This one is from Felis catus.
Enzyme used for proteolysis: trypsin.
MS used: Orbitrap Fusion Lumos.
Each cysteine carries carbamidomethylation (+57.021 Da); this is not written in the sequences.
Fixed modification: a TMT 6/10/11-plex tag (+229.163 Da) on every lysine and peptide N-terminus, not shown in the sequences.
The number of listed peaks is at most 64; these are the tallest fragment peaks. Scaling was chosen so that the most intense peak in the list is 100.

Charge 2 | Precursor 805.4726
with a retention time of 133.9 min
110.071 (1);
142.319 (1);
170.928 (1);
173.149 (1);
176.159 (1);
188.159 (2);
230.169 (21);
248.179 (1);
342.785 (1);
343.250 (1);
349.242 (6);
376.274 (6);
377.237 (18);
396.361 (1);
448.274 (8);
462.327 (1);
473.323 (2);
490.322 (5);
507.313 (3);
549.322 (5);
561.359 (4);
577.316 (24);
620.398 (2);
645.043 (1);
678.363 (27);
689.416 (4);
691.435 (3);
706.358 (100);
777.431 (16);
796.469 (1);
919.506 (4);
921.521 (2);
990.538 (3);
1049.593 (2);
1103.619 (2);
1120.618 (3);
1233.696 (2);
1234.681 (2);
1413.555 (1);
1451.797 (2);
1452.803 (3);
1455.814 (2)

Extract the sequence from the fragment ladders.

Precursor m/z = 805.4726, charge = 2+, neutral mass = 1608.931 Da.

y ions in order from the C-terminus, measured from water plus a proton (19.018):
y1 376.274: +357.256 = K(+229.16)
y2 507.313: +131.039 = M
y3 620.398: +113.085 = L/I
y4 691.435: +71.037 = A
y6 921.521: +230.086 = a mass that would fit E + T
y7 1049.593: +128.072 = Q
y8 1120.618: +71.025 = A
y9 1233.696: +113.078 = L/I
MH+ exceeds the last y ion by 376.24, corresponding to F with the terminal +229.16

Here is the b series, read from the N-terminus and starting from a proton (1.007):
b1 377.237: +376.230 = F with the terminal +229.16
b2 490.322: +113.085 = L/I
b3 561.359: +71.037 = A
b4 689.416: +128.057 = Q
b6 919.506: +230.090 = a mass that would fit E + T, or M + V
b7 990.538: +71.032 = A
b8 1103.619: +113.081 = L/I
Gap between the last b ion and the whole peptide (MH+, less water): 488.31 = a mass that would fit K(+229.16) + M

These singly charged ions give only part of the sequence: FLAQ<230.090>ALMK. Any L could be I.

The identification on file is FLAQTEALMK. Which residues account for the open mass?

230.090: TE, 230.090 by calculation
Peptide mass: 1608.931 Da (calculated).

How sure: 0.99
Peak identities: 230.169 [whole tag], 377.237 [b1], 376.274 [y1], 349.242 [a1], 490.322 [b2], 561.359 [b3], 689.416 [b4], 919.506 [b6], 691.435 [y4], 990.538 [b7], 507.313 [y2], 1120.618 [y8], 620.398 [y3], 1103.619 [b8], 921.521 [y6], 1233.696 [y9], 1049.593 [y7], 462.327 [a2], 796.469 [parent-H2O++]